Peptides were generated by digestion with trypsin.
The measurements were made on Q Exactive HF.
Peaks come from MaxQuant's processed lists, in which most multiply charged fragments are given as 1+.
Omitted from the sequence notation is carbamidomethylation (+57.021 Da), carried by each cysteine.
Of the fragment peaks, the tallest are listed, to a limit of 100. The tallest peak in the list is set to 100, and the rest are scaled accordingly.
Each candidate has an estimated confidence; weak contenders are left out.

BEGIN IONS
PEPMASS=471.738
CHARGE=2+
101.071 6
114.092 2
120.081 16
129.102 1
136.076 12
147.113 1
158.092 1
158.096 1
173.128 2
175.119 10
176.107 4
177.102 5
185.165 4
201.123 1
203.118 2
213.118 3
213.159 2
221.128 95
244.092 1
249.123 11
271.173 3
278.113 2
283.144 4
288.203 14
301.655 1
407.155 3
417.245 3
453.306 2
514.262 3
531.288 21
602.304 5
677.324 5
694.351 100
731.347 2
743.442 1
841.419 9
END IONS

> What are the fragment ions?
175.119: y1 +R
288.203: y2 +L
417.245: y3 +E
531.288: y4 +N
694.351: y5 +Y
841.419: y6 +F
249.123: b2 +TF
158.092: y1-NH3
271.173: y2-NH3
514.262: y4-NH3
677.324: y5-NH3
221.128: a2
244.092: internal NE
278.113: internal YN
407.155: internal YNE
120.081: imm. F
136.076: imm. Y

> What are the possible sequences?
{"TFYNELR": "firm, 99%"}